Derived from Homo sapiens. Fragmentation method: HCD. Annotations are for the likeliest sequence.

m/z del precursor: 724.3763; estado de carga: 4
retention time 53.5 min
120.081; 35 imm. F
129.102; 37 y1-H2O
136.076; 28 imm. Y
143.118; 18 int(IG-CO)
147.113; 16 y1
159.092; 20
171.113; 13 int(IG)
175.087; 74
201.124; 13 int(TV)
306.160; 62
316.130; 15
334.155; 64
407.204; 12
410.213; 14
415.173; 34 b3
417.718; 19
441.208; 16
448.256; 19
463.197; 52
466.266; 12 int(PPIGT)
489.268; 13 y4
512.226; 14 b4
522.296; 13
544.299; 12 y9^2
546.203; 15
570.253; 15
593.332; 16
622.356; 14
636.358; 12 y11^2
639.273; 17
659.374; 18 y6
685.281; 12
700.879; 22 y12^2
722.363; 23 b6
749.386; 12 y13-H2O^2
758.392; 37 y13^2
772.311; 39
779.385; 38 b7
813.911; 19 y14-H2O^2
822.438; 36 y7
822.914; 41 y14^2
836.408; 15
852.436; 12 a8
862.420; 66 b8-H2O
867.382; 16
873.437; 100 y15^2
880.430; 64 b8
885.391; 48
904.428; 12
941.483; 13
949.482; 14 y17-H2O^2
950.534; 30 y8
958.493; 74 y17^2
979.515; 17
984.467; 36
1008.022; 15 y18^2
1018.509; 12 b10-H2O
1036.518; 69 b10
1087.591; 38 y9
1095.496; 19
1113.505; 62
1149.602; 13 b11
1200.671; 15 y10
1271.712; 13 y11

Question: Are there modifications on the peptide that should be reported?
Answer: Modified: yes (carbamylation on the N-terminus).

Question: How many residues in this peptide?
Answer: 26 amino acid residues.

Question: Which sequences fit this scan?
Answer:
  [+43.0058]-FSHPPIGTVGLTEDEAIHKYGIENVK 0.99